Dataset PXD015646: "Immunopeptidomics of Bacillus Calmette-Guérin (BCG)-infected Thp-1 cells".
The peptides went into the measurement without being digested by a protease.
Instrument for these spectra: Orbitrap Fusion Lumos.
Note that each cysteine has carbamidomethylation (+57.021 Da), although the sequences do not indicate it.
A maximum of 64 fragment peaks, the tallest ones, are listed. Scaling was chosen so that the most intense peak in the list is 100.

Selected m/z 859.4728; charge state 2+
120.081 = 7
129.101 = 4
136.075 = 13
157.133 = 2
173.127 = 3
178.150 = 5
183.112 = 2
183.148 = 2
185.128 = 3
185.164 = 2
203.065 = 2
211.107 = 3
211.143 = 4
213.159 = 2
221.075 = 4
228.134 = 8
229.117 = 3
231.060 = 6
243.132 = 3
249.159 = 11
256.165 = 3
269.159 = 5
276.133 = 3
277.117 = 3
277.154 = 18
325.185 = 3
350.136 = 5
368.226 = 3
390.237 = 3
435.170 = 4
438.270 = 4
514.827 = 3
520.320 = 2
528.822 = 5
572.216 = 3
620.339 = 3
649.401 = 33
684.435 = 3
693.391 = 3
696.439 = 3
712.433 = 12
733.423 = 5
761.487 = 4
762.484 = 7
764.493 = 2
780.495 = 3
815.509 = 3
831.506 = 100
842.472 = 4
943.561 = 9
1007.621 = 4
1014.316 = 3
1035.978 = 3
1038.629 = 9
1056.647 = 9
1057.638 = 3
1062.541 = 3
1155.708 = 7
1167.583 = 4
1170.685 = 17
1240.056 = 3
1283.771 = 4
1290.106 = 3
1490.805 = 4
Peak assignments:
b11 1170.685
imm Y 136.075
b2 228.134
y14 1490.805
y4 435.170
y11 1167.583
b10 1007.621
y2 221.075
b12 1283.771
b4 438.270
b3 325.185
b2-NH3 211.107
y2-H2O 203.065
Candidates, best first:
  LNPLIKLSGAYLVDDS [firm]
Modified residues: none
Molecular formula: C78H128N18O25
Calculated monoisotopic mass: 1716.9298 Da
Bond coverage: 8 of 15
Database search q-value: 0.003
Observed mass: 1716.931 Da
Residues the ladder does not order: L1-N2, K6-A10, V13-D14, D15-S16